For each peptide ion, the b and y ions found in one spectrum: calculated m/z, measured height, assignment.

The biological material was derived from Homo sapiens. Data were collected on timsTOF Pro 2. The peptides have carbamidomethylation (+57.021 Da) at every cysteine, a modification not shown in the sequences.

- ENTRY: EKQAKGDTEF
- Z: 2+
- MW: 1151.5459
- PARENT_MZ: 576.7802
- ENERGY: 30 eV
Mass	INTENSITY	Ion
295.129	0.397	y2
386.203	0.186	b3
396.177	0.442	y3
457.241	0.357	b4
568.225	0.281	y5
585.336	0.322	b5
642.357	0.307	b6
696.320	0.312	y6
757.384	0.542	b7
767.357	0.231	y7
858.432	0.583	b8
895.416	1.000	y8
987.474	0.452	b9
1023.511	0.246	y9
END

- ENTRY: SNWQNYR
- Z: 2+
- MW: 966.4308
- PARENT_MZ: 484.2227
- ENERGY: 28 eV
Mass	INTENSITY	Ion
202.082	0.188	b2
338.182	0.227	y2
388.162	0.158	b3
452.225	0.484	y3
580.284	0.842	y4
766.363	1.000	y5
880.406	0.149	y6
END

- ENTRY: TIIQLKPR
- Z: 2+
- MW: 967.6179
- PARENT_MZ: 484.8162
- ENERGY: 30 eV
Mass	INTENSITY	Ion
272.172	0.326	y2
328.223	0.072	b3
400.267	0.262	y3
456.282	0.121	b4
513.351	0.556	y4
569.366	0.107	b5
641.409	1.000	y5
754.493	0.547	y6
867.577	0.092	y7
END

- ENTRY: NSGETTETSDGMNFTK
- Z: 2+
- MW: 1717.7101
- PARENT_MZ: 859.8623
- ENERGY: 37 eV
Mass	INTENSITY	Ion
248.160	0.413	y2
388.146	0.633	b4
489.194	1.000	b5
509.272	0.605	y4
590.242	0.633	b6
697.334	0.266	y6
719.284	0.542	b7
812.361	0.376	y7
820.332	0.890	b8
899.393	0.725	y8
1000.440	0.844	y9
1129.483	0.798	y10
1230.531	0.504	y11
1331.578	0.202	y12
1460.621	0.605	y13
1517.642	0.330	y14
END

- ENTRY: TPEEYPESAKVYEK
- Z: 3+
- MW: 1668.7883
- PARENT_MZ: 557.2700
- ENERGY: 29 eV
Mass	INTENSITY	Ion
328.150	0.443	b3
412.729	0.809	y7²⁺
439.219	0.084	y3
457.193	0.427	b4
477.251	0.405	y8²⁺
525.777	1.000	y9²⁺
538.287	0.427	y4
607.309	0.611	y10²⁺
620.256	0.885	b5
666.382	0.565	y5
671.830	0.374	y11²⁺
697.827	0.359	b12²⁺
717.309	0.382	b6
736.351	0.641	y12²⁺
737.419	0.168	y6
762.349	0.595	b13²⁺
784.878	0.229	y13²⁺
824.451	0.298	y7
846.352	0.084	b7
953.494	0.344	y8
1004.421	0.405	b9
1050.547	0.473	y9
END

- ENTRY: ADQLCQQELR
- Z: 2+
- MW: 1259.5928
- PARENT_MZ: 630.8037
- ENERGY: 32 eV
Mass	INTENSITY	Ion
288.203	0.143	y2
315.130	0.257	b3
417.246	0.149	y3
428.214	0.167	b4
545.304	0.345	y4
588.245	0.094	b5
673.363	0.445	y5
716.303	0.073	b6
833.393	1.000	y6
844.362	0.085	b7
946.477	0.052	y7
973.404	0.039	b8
1074.536	0.046	y8
1086.488	0.025	b9
1189.563	0.007	y9
END